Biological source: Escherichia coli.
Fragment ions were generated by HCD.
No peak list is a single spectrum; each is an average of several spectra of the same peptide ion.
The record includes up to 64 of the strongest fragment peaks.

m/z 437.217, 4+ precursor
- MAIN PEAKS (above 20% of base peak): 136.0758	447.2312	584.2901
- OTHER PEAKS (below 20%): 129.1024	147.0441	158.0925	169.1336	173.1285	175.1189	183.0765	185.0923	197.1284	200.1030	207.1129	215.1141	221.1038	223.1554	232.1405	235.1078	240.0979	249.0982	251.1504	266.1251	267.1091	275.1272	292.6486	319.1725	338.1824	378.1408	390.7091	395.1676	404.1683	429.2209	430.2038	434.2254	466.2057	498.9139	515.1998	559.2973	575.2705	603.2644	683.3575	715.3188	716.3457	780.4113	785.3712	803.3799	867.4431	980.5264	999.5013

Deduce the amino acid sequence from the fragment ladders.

Given a precursor m/z of 437.217 and a charge of 4+, the neutral mass equals 1744.839 Da.

We read the y series from the C-terminus, starting from water plus a proton (19.018):
y1 175.1189: +156.1011 = R
y2 232.1405: +57.0216 = G
y3 319.1725: +87.0320 = S
y4 447.2312: +128.0587 = Q
y5 584.2901: +137.0589 = H
y6 683.3575: +99.0674 = V
y7 780.4113: +97.0538 = P
y8 867.4431: +87.0318 = S
y9 980.5264: +113.0833 = L/I
Subtract the last y ion from the whole peptide (MH+): 765.32 = a gap of unknown composition

So far the sequence reads <gap 765.32>LSPVHQSGR, with masses in place of the unread parts. I and L are not distinguished.

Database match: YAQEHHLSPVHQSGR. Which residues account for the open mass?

765.32 = YAQEHH (calculated 765.319)
Its calculated mass is 1744.839 Da, and the precursor gives 1744.839.

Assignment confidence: 99%
Matched peaks:
175.1189 y1+
232.1405 y2+
319.1725 y3+
447.2312 y4+
584.2901 y5+
292.6486 y5++
683.3575 y6+
780.4113 y7+
390.7091 y7++
867.4431 y8+
434.2254 y8++
980.5264 y9+
559.2973 y10++
235.1078 b2+
158.0925 y1-NH3+
215.1141 y2-NH3+
429.2209 y4-H2O+
430.2038 y4-NH3+
207.1129 a2+
169.1336 internal-PV-CO
185.0923 internal-SP
197.1284 internal-PV
200.1030 internal-AQ
223.1554 internal-HL-CO
249.0982 internal-EH-H2O
251.1504 internal-HL
266.1251 internal-HQ
267.1091 internal-EH
275.1272 internal-HH
338.1824 internal-HLS
395.1676 internal-QEH
404.1683 internal-EHH
466.2057 internal-AQEH
136.0758 immonium Y